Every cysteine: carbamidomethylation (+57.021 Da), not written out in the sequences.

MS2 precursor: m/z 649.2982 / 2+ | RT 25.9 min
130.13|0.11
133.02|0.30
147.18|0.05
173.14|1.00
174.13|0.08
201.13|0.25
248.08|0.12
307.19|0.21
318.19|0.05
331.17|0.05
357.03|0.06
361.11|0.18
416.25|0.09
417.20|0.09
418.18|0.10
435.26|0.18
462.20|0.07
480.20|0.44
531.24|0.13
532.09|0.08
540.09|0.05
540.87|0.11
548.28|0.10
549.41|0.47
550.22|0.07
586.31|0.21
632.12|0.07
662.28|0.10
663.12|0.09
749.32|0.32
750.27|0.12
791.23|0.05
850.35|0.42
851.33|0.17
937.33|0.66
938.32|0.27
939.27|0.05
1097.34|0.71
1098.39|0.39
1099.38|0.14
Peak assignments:
130.13,y1-NH3
147.18,y1
173.14,a2
201.13,b2
307.19,y2
361.11,b3
417.20,y3-H2O
418.18,y3-NH3
435.26,y3
531.24,y4-NH3 or b5-H2O
548.28,y4
549.41,y9++
662.28,y5
749.32,y6
850.35,y7
851.33,y7 iso1
937.33,y8
938.32,y8 iso1
1097.34,y9
1098.39,y9 iso1
Top hit: SICSTSNIQCK [confident, 99%]
Molecular formula: C50H88N16O20S2 | Monoisotopic mass: 1296.5802 Da | Explained intensity: 72% | Backbone bonds with an ion: 9 of 10 | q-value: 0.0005

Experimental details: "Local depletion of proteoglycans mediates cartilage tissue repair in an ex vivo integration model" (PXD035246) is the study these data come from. Source species: Sus scrofa domesticus. The sample: material: articular cartilage explant; medium: SILAC DMEM with 10% dialyzed FBS, heavy arginine and lysine. Proteins were digested with trypsin. The fragmentation method was HCD, and the measurements were made on Orbitrap Fusion Lumos. Fragment m/z values are accurate only to about 0.5.